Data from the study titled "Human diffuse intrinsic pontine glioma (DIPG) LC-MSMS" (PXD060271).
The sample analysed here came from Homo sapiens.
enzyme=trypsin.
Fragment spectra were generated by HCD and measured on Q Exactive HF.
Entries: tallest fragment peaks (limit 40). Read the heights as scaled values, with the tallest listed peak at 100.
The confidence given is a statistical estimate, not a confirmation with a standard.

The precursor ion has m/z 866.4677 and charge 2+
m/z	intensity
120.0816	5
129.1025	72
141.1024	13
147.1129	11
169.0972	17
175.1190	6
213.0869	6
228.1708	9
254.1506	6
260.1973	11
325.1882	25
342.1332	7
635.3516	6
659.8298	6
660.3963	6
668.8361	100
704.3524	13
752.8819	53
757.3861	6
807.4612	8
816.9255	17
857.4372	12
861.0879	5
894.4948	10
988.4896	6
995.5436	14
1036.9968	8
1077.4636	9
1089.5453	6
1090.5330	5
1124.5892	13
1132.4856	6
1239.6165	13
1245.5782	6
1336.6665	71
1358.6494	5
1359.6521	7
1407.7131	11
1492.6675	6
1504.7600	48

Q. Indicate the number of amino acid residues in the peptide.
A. 16 residues long.

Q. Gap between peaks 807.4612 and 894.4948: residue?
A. The gap is 87.0336, which matches serine (S), residue mass 87.0320.

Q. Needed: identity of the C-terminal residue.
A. It is lysine (K).

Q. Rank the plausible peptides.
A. VKPAPDETSFSEALLK (almost certain, 99%)

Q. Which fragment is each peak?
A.
ion	m/z
imm F	120.0816
y1-H2O+	129.1025
int(PA-CO)	141.1024
y1+	147.1129
int(PA)	169.0972
int(PD)	213.0869
b2+	228.1708
y2+	260.1973
int(PDE)	342.1332
y12-H2O++	659.8298
y6+	660.3963
y12++	668.8361
y13++	704.3524
y14++	752.8819
y7+	807.4612
y15++	816.9255
y8+	894.4948
y9+	995.5436
y10+	1124.5892
y11+	1239.6165
y12+	1336.6665
b13+	1359.6521
y13+	1407.7131
y14+	1504.7600

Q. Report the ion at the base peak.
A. The ion at m/z 668.8361 is y12++, corresponding to the last 12 residues (PDETSFSEALLK), charge 2+.

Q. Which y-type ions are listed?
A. y1, y2, y6, y7, y8, y9, y10, y11, y12, y13, y14 and y15.

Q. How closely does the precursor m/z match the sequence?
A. Theoretical m/z = 866.4618, thus error = +6.8 ppm.

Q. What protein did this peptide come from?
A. Interleukin enhancer-binding factor 2 (ILF2, Q12905), residues 44 to 59.